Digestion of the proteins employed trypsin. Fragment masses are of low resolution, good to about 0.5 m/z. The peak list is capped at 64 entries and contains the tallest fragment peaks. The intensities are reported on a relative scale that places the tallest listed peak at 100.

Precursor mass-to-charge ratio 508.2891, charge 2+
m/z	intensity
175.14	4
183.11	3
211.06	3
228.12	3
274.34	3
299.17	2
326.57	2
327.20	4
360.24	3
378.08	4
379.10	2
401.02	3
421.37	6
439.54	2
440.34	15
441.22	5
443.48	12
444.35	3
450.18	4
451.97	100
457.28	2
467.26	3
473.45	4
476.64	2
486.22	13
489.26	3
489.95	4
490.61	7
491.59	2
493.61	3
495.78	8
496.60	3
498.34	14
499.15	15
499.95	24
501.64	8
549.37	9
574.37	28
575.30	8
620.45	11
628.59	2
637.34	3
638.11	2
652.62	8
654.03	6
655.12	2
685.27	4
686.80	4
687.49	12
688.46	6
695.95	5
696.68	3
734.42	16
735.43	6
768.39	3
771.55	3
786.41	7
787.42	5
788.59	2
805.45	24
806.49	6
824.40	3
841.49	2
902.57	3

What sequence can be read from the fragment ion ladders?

For the precursor at m/z 508.2891 in charge state 2+, the neutral mass is 1014.564 Da.

y series, read from the C-terminus, beginning at water plus a proton (19.018):
y1 175.14: +156.12 = R
y2 274.34: +99.20 = V
y3 421.37: +147.03 = F
y4 549.37: +128.00 = K/Q
y5 620.45: +71.08 = A
y6 734.42: +113.97 = N
y7 805.45: +71.03 = A
y8 902.57: +97.12 = P
Delta mass, final y ion to intact peptide (MH+): 113.00 = L/I

Start at 1.007 (a proton) and follow the b series from the N-terminus:
b? 467.26: +466.25 = an unassigned stretch
b? 841.49: +374.23 = an unassigned stretch
Going from the last b ion to the whole peptide (MH+ minus water): 156.07 = R

It matches LPANAQFVR, which is 1014.561 Da by calculation. The masses do not tell L from I or K from Q, so that choice is not read from the ladders.

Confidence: very high, 99%
Fragment annotation: 451.97 y8^2+ | 805.45 y7 | 734.42 y6 | 499.15 p-18^2+ | 620.45 y5 | 549.37 y4 | 421.37 y3 | 806.49 y7 iso1 | 735.43 y6 iso1 | 175.14 y1 | 450.18 b5-17 | 902.57 y8 | 467.26 b5 | 274.34 y2 | 183.11 a2 | 824.40 b8-17 | 841.49 b8